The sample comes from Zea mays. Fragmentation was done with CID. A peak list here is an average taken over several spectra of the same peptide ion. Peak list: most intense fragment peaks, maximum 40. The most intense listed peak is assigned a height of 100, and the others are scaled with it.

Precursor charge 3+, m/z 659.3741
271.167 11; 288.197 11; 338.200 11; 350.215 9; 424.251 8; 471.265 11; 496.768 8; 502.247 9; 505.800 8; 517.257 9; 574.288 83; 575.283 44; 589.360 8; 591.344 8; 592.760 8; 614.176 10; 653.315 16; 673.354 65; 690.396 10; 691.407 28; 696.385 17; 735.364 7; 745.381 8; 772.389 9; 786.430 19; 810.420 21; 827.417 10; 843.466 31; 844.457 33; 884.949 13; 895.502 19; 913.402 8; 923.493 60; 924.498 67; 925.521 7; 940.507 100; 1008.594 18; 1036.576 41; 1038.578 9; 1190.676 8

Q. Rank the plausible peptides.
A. GIQFLHGGIIPGLVGNDLR
Reliability: 0.99

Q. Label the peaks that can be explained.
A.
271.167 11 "a3"; 288.197 11 "y2"; 338.200 11 "unknown"; 350.215 9 "unknown"; 424.251 8 "int PGLVG"; 471.265 11 "unknown"; 496.768 8 "unknown"; 502.247 9 "unknown"; 505.800 8 "unknown"; 517.257 9 "y4"; 574.288 83 "y5"; 575.283 44 "y5 isotope"; 589.360 8 "unknown"; 591.344 8 "unknown"; 592.760 8 "unknown"; 614.176 10 "unknown"; 653.315 16 "unknown"; 673.354 65 "y6"; 690.396 10 "unknown"; 691.407 28 "unknown"; 696.385 17 "b6"; 735.364 7 "b7-H2O"; 745.381 8 "unknown"; 772.389 9 "unknown"; 786.430 19 "y7"; 810.420 21 "b8"; 827.417 10 "unknown"; 843.466 31 "y8"; 844.457 33 "y8 isotope"; 884.949 13 "unknown"; 895.502 19 "a9"; 913.402 8 "unknown"; 923.493 60 "b9"; 924.498 67 "b9 isotope"; 925.521 7 "unknown"; 940.507 100 "y9"; 1008.594 18 "a10"; 1036.576 41 "b10"; 1038.578 9 "unknown"; 1190.676 8 "b12"